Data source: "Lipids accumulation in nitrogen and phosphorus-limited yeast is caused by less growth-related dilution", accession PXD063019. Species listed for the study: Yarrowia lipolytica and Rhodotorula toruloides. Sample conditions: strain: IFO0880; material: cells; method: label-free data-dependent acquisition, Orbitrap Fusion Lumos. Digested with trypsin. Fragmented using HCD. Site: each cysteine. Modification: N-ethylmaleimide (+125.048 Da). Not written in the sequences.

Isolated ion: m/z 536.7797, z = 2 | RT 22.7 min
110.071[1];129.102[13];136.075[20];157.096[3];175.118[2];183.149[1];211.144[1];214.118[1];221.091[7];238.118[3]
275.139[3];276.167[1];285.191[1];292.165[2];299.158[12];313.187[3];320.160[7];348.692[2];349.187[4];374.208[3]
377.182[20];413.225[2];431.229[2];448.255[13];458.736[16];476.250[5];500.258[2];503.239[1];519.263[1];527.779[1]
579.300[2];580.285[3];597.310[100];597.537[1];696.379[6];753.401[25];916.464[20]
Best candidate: GVYGVPSHTR (very strong, 99%)
Formula: C47H73N15O14
Calculated monoisotopic mass: 1071.5461 Da
Precursor mass error: -1.2 ppm
Backbone bonds with an ion: 8 of 9
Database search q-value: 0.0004
Stretches of unproven order: G1-V2
Labelled peaks: 175.118 = y1 | 276.167 = y2 | 413.225 = y3 | 500.258 = y4 | 597.310 = y5 | 299.158 = y5^2 | 696.379 = y6 | 348.692 = y6^2 | 753.401 = y7 | 916.464 = y8 | 458.736 = y8^2 | 157.096 = b2 | 320.160 = b3 | 377.182 = b4 | 476.250 = b5 | 579.300 = y5-H2O | 580.285 = y5-NH3 | 129.102 = a2 | 292.165 = a3 | 349.187 = a4 | 448.255 = a5 | 527.779 = precursor-H2O^2 | 221.091 = YG internal | 110.071 = immonium H | 136.075 = immonium Y